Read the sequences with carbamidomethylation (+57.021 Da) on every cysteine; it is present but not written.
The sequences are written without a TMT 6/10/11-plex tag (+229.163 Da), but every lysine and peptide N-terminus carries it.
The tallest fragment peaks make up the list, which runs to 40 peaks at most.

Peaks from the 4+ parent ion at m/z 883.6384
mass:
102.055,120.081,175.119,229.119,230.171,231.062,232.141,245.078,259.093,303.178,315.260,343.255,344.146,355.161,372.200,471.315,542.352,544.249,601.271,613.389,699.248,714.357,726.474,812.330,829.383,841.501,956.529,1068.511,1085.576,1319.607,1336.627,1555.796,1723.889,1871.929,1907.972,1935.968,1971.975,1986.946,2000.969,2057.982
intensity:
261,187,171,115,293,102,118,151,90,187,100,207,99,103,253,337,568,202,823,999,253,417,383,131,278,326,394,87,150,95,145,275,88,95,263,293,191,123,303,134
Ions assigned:
y1 175.119
y2 232.141
y3 303.178
y7 699.248
y8 812.330
b1 343.255
b2 471.315
b3 542.352
b4 613.389
b5 726.474
b6 841.501
b7 956.529
b8 1085.576
b13 1555.796
b15 1723.889
y4-H3PO4 372.200
y6-H3PO4 544.249
y7-H3PO4 601.271
y8-H3PO4 714.357
y9-H3PO4 829.383
b17-CH4SO 1935.968
b19-H2O^2 1068.511
a1 315.260
internal LD 229.119
internal DD 231.062
internal DE 245.078
internal EE 259.093
internal LDD 344.146
imm(E) 102.055
intact tag 230.171
Sequence: LQAALDDEEAGGRPAM[Oxidation]EPGNGS[Phospho]LDLGGDS[Phospho]AGR
Assignment confidence: 98%
Next best: none
Modifications: oxidation on M16, phosphorylation on S22 and phosphorylation on S29
Chemical formula: C134[13C]4H226N41[15N]O60P2S
Monoisotopic mass: 3530.5225 Da
Share of listed intensity explained: 83%
Backbone bonds with an ion: 15 of 31
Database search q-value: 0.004
Neutral mass: 3530.524 Da
Order taken from the database: E9-R13, P14-A15, M16-D24, G26-S29

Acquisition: The sample comes from Homo sapiens. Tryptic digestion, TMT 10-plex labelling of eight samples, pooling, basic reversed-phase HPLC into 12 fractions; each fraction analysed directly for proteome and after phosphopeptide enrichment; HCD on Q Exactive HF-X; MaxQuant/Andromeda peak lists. Conditions of this sample: strain: iPSC line with NKX2-1 GFP and SFTPC tdTomato reporters; material: iPSC-derived alveolar epithelial type 2 cells; genotype: doxycycline-inducible KRAS G12D in AAVS1; extract: phosphopeptide enrichment; tmt mix: doxycycline vs vehicle. Proteolytic enzyme: trypsin. Spectra from Q Exactive HF-X. Peaks come from MaxQuant's processed lists, in which most multiply charged fragments are given as 1+.